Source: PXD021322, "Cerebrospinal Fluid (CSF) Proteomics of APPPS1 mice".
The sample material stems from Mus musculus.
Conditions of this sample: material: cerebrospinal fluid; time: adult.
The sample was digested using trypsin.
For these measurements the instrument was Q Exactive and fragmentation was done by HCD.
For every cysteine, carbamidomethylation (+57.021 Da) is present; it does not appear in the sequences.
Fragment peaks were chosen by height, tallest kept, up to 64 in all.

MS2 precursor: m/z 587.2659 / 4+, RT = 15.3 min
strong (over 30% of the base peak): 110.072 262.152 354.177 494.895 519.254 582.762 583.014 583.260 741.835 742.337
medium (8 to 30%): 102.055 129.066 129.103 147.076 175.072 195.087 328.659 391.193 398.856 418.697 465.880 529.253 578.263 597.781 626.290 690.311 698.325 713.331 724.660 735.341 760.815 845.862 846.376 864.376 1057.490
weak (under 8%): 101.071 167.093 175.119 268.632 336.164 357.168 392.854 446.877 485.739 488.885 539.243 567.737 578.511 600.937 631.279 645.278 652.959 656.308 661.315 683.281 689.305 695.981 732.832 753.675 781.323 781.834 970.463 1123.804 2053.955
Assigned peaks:
| m/z | ion |
|---|---|
| 175.12 | y1 |
| 262.15 | y2 |
| 391.19 | y3 |
| 519.25 | y4 |
| 656.31 | y5 |
| 328.66 | y5^2 |
| 713.33 | y6 |
| 357.17 | y6^2 |
| 970.46 | y9 |
| 485.74 | y9^2 |
| 1057.49 | y10 |
| 529.25 | y10^2 |
| 597.78 | y11^2 |
| 398.86 | y11^3 |
| 626.29 | y12^2 |
| 446.88 | y13^3 |
| 698.33 | y14^2 |
| 465.88 | y14^3 |
| 741.84 | y15^2 |
| 494.90 | y15^3 |
| 753.68 | y22^3 |
| 175.07 | b2 |
| 735.34 | b7 |
| 864.38 | b8 |
| 645.28 | b13^2 |
| 760.82 | b16^2 |
| 845.86 | b18^2 |
| 724.66 | b22^3 |
| 689.31 | y14-18^2 |
| 732.83 | y15-18^2 |
| 846.38 | b8-18 |
| 539.24 | b11-18^2 |
| 567.74 | b12-18^2 |
| 147.08 | a2 |
| 582.76 | precursor-18^4 |
| 583.01 | precursor-17^4 |
| 167.09 | int GH-28 |
| 195.09 | int GH |
| 101.07 | imm(Q) |
| 102.06 | imm(E) |
| 110.07 | imm(H) |
| 583.26 | precursor-17^4 13C |
| 742.34 | y15^2 13C |
Leading candidate: SSSRGPYESGSGHSSGLGHQESR (prob. 99%)
Modifications: none
Chemical formula: C93H144N34O38
Calculated monoisotopic mass: 2345.0381 Da
Backbone bonds with an ion: 17 of 22
Organism: Homo sapiens
Precursor neutral mass: 2345.034 Da
Residues the ladder does not order: S3-Y7, S15-G16